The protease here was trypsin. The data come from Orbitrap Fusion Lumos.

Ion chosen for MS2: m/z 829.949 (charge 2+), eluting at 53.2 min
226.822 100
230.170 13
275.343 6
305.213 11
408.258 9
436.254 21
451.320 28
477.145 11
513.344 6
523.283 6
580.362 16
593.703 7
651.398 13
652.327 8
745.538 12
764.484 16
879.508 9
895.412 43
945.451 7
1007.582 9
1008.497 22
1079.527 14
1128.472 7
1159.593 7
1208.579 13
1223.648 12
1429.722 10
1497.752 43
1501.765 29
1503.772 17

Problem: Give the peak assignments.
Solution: 451.320 is y1 | 580.362 is y2 | 651.398 is y3 | 764.484 is y4 | 879.508 is y5 | 1223.648 is y8 | 436.254 is b1 | 523.283 is b2 | 652.327 is b3 | 895.412 is b5 | 1008.497 is b6 | 1079.527 is b7 | 1208.579 is b8 | 408.258 is a1 | 305.213 is intact tag

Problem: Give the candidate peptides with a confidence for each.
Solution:
1. (tmtpro)-MSEQDLAEK(tmtpro) (99%)

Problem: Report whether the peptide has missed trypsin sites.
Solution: No site was missed.